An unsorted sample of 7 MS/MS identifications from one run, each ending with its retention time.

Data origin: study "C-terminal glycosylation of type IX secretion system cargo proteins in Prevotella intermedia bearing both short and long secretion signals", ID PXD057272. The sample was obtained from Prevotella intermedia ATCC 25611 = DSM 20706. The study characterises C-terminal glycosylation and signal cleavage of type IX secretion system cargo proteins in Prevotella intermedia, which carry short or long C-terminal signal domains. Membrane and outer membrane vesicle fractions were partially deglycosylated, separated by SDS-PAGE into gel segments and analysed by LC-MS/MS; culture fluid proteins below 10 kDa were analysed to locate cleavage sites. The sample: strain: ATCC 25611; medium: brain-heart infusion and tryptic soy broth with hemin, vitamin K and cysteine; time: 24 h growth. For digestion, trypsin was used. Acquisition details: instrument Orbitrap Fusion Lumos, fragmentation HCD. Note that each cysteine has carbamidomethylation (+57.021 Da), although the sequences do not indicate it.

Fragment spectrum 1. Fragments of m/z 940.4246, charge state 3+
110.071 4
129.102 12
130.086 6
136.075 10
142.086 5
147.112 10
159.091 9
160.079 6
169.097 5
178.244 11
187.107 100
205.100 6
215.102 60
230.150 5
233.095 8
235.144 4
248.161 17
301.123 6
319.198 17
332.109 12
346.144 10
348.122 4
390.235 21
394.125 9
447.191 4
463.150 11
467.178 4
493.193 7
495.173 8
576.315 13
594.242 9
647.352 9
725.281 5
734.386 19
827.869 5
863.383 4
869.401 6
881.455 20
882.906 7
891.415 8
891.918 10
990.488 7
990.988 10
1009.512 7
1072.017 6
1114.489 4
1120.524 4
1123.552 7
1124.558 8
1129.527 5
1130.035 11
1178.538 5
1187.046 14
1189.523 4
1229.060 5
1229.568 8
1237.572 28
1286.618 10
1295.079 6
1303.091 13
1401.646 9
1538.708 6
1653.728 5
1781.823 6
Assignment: DVMTDDYVVKDHDYNQFSAWAATK
Chance of being right: 99%
Runners-up: -
Annotated peaks: 187.11 [a2], 215.10 [b2], 1237.57 [y21^2+], 390.24 [y4], 881.46 [y8], 734.39 [y7], 319.20 [y3], 248.16 [y2], 1187.05 [y20^2+], 1303.09 [y22^2+], 576.32 [y5], 332.11 [int. TDD], 129.10 [y1-18], 1130.04 [y19^2+ isotope], 463.15 [int. MTDD], 1286.62 [y11], 891.92 [y15^2+ isotope], 990.99 [y17^2+ isotope], 346.14 [b3], 136.08 [immonium Y], 147.11 [y1], 647.35 [y6], 394.13 [int. DDY], 1401.65 [y12], 159.09 [immonium W], 233.10 [int. MT], 1229.57 [y21-17^2+ isotope], 495.17 [int. TDDY], 891.42 [y15^2+], 1124.56 [y10 isotope], 1123.55 [y10], 990.49 [y17^2+], 882.91 [y15-17^2+], 493.19 [int. DDYV], 1009.51 [y9], 205.10 [int. MT-28], 130.09 [y1-17], 1538.71 [y13], 1781.82 [y15], 1072.02 [y18^2+], 1178.54 [y20-17^2+], 230.15 [y2-18], 1653.73 [y14], 1129.53 [y19^2+], 1229.06 [y21-17^2+], 110.07 [immonium H], 348.12 [int. MTD], 1120.52 [y19-18^2+], 447.19 [b4]
RT (min): 43.2

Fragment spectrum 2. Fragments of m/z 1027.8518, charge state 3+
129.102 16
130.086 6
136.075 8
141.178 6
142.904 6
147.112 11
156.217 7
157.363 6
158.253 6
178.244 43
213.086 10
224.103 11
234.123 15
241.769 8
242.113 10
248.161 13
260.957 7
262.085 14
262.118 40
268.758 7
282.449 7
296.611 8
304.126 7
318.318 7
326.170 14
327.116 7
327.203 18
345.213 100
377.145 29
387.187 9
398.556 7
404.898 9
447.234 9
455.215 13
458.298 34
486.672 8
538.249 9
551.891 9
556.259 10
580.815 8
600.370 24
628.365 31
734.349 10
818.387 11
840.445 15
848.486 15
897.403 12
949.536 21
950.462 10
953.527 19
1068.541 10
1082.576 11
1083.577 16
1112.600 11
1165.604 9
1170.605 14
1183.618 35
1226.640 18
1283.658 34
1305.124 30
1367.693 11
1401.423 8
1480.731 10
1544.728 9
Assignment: KITDGLPDLETPSGINM(ox)GGGYTGYGILPTK
Chance of being right: 99%
Runners-up: -
Annotated peaks: 345.21 [y3], 1183.62 [b11], 458.30 [y4], 1283.66 [y13], 628.37 [b6], 600.37 [a6], 949.54 [y9], 953.53 [b9], 327.20 [y3-18], 1226.64 [y12], 129.10 [y1-18], 848.49 [y8], 840.45 [b8], 262.09 [int. NM(ox)], 326.17 [int. LPD], 248.16 [y2], 455.22 [int. PDLE], 1082.58 [b10], 1367.69 [b13], 147.11 [y1], 224.10 [int. PSG-18], 1112.60 [y10], 556.26 [int. PDLET], 242.11 [int. PSG], 213.09 [int. PD], 1480.73 [y15-64], 1544.73 [y15], 387.19 [int. ITDG], 1165.60 [b11-18], 136.08 [immonium Y], 130.09 [y1-17]
Likely also present: NFDVPTDLDYLHITTNNTIYGTEYHK, charge 3, m/z 1028.82; its peaks: 262.12 [b2], 377.15 [b3], 447.23 [y3], 734.35 [y6], 897.40 [y7]
RT (min): 48.7

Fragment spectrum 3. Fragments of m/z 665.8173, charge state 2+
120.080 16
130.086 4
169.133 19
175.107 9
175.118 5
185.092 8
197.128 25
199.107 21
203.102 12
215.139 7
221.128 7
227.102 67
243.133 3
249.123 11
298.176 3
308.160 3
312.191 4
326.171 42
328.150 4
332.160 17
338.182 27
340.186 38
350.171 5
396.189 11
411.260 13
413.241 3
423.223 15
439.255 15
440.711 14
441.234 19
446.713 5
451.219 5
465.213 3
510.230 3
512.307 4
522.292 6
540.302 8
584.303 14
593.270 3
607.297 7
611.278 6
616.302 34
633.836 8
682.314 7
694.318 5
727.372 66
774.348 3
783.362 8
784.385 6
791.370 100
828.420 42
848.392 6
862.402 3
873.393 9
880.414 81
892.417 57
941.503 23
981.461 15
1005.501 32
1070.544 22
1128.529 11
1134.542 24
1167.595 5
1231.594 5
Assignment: TTFTPTATGDYR
Chance of being right: 99%
Runners-up: -
Annotated peaks: 880.41 [y8], 338.18 [y2], 332.16 [b3-18], 120.08 [immonium F], 423.22 [a4], 981.46 [y9], 440.71 [y8^2+], 203.10 [b2], 1128.53 [y10], 175.11 [a2], 783.36 [y7], 185.09 [b2-18], 682.31 [y6], 611.28 [y5], 175.12 [y1], 451.22 [b4], 350.17 [b3], 593.27 [y5-18], 510.23 [y4], 862.40 [y8-18]
RT (min): 30.5

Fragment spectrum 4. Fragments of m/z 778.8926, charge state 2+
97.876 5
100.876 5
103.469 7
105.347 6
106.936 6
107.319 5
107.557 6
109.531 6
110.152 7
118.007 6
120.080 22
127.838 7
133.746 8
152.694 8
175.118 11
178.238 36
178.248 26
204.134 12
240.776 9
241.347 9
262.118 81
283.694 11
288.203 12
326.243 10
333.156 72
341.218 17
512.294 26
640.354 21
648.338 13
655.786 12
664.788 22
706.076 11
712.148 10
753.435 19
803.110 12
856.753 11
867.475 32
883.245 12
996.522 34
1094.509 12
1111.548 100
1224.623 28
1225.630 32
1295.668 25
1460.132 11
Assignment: FNAIDENLQSHLR
Chance of being right: 99%
Runners-up: -
Annotated peaks: 1111.55 [y9], 262.12 [b2], 333.16 [b3], 996.52 [y8], 867.48 [y7], 1225.63 [y10 isotope], 1224.62 [y10], 512.29 [y4], 1295.67 [y11], 120.08 [immonium F], 640.35 [y5], 753.44 [y6], 648.34 [y11^2+], 288.20 [y2], 175.12 [y1]
RT (min): 34.4

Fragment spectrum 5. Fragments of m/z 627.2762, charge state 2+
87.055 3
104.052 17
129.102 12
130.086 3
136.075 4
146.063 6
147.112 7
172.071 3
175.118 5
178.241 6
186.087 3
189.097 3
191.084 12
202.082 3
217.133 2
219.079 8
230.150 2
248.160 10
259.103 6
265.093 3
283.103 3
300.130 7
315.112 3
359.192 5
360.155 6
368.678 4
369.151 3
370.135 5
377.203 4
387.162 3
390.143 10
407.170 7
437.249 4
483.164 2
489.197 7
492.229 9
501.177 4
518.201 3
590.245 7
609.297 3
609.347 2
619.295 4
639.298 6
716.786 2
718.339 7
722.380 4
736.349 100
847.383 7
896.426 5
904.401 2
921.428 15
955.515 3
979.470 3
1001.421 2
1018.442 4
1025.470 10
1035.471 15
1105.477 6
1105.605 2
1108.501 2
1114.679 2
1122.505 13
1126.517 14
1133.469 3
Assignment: MSNGQPFDETK
Chance of being right: 99%
Runners-up: -
Annotated peaks: 736.35 [y6], 104.05 [immonium M], 921.43 [y8], 1035.47 [y9], 1122.51 [y10], 129.10 [y1-18], 191.08 [a2], 390.14 [b4], 248.16 [y2], 492.23 [y4], 219.08 [b2], 847.38 [y7-17], 590.25 [int. PFDET], 147.11 [y1], 489.20 [int. PFDE], 300.13 [int. NGQ], 718.34 [y6-18], 1105.48 [y10-17], 259.10 [int. SNG], 360.16 [int. PFD], 639.30 [y5], 359.19 [y3-18], 377.20 [y3], 501.18 [b5-17], 1018.44 [y9-17], 368.68 [y6^2+], 172.07 [int. NG], 87.06 [immonium N], 202.08 [int. SN], 186.09 [int. GQ], 315.11 [b3-18], 130.09 [y1-17], 518.20 [b5], 387.16 [int. SNGQ], 904.40 [y8-17], 230.15 [y2-18]
RT (min): 25.4

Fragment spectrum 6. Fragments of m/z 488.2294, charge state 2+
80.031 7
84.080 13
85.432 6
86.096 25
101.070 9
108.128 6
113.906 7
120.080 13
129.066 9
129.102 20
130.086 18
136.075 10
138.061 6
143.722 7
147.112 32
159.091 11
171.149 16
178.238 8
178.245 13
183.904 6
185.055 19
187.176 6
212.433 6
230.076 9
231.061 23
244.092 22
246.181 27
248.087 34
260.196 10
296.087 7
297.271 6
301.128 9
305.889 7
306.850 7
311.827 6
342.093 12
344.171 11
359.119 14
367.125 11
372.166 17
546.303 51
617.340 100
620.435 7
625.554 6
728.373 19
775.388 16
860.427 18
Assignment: DDQAGGWVK
Chance of being right: 99%
Runners-up: -
Annotated peaks: 617.34 [y6], 546.30 [y5], 147.11 [y1], 246.18 [y2], 231.06 [b2], 244.09 [int. DQ], 129.10 [y1-18], 728.37 [y7-17], 860.43 [y8], 130.09 [y1-17], 372.17 [int. AGGW], 359.12 [b3], 84.08 [immonium K-17], 342.09 [b3-17], 159.09 [immonium W], 301.13 [int. GGW], 101.07 [immonium Q], 129.07 [int. AG]
RT (min): 32.8

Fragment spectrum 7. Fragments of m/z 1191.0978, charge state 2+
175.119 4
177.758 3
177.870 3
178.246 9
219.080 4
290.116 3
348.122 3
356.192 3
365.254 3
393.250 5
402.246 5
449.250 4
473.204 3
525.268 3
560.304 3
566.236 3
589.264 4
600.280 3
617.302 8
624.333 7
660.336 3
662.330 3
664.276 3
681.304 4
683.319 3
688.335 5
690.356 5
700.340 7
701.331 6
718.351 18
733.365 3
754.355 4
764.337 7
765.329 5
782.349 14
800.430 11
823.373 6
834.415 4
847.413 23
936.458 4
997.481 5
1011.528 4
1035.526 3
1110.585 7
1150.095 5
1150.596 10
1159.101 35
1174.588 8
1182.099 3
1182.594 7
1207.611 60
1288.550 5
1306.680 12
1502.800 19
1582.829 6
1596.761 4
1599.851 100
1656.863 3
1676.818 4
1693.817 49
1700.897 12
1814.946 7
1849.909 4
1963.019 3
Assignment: KGSM(ox)FNTPPVVPIYTAMENLR
Chance of being right: 99%
Runners-up: -
Annotated peaks: 1599.85 [y14], 1207.61 [y10], 1159.10 [precursor-64^2+], 1502.80 [y13], 718.35 [b7-64], 782.35 [b7], 1700.90 [y15], 1306.68 [y11], 800.43 [y14^2+], 617.30 [b6-64], 1174.59 [b11], 764.34 [b7-18], 1182.59 [precursor-17^2+], 1110.59 [b11-64], 1814.95 [y16], 1582.83 [y14-17], 393.25 [int. PPVV], 765.33 [b7-17], 997.48 [y8], 402.25 [y3], 175.12 [y1], 834.42 [y7], 754.36 [a7], 681.30 [b6], 1011.53 [b10-64], 1182.10 [precursor-18^2+], 662.33 [y5], 733.37 [y6], 356.19 [b4-64], 664.28 [b6-17]
RT (min): 47.9